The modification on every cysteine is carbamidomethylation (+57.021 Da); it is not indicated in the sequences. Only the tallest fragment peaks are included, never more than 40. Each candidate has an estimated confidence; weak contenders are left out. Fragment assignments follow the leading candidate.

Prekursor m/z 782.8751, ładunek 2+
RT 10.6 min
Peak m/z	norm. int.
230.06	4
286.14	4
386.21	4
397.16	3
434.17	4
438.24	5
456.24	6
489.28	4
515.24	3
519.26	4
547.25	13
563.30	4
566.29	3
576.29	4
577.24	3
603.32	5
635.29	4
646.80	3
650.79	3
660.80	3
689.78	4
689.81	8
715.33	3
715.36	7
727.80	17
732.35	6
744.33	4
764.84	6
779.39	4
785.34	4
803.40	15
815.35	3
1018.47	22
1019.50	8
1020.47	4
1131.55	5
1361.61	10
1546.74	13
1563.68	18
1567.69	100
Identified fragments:
489.28	y5+
603.32	y6+ +N
732.35	y7+ +E
803.40	y8+ +A
1018.47	y10+ +SQ
566.29	y11++ +I
689.81	y13++ +SC
434.17	b4+
547.25	b5+ +I
715.33	y7-NH3+
1361.61	y13-NH3+
744.33	b7-H2O+
519.26	a5+
Candidate: SVSCISQAENGVASR
P(correct): 0.99
Mass error: +2.9 ppm; Stretches of unproven order: S1-V2, S3-C4, S6-Q7, G11-R15

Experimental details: Taxon: Saccharomyces cerevisiae. Conditions of this sample: strain: BY4741; material: isolated vacuoles; genotype: vps35 deletion; time: stationary phase. Protein cleavage by trypsin. Measured on timsTOF Pro.